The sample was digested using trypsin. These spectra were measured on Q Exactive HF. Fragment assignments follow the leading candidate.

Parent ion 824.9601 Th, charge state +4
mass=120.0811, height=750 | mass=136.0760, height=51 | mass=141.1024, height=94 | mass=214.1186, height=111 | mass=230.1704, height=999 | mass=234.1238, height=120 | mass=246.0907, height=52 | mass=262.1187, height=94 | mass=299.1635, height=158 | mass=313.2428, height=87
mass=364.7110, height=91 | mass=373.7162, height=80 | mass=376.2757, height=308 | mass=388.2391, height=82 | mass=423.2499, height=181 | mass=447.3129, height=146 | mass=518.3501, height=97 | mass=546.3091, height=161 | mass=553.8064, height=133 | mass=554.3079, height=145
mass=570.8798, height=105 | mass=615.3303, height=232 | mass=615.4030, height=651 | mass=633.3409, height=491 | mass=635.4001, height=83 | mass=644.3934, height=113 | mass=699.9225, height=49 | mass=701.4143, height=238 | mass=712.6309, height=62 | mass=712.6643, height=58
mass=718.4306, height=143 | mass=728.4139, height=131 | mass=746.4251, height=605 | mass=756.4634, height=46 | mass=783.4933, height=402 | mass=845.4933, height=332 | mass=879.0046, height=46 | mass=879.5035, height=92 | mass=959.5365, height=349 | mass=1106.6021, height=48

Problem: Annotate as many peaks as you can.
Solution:
y1	376.28
y2	447.31
y3	518.35
y4	615.40
y6	783.49
y7²⁺	570.88
y8²⁺	635.40
y9²⁺	699.92
y10²⁺	756.46
y12²⁺	879.00
b2	388.24
b4	546.31
b5	633.34
b6	746.43
b7	845.49
b8	959.54
b9	1106.60
b5-H2O	615.33
b6-H2O	728.41
a6	718.43
int. VN	214.12
int. NF-CO	234.12
int. MN	246.09
int. NF	262.12
immonium F	120.08
tag ion	230.17
y12²⁺ isotope	879.50

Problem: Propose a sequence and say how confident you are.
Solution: [+229.1629]-SAGTSLVNFFSSLMNLEEK[+229.1629]PAPAAK[+229.1629] (confidence 99%)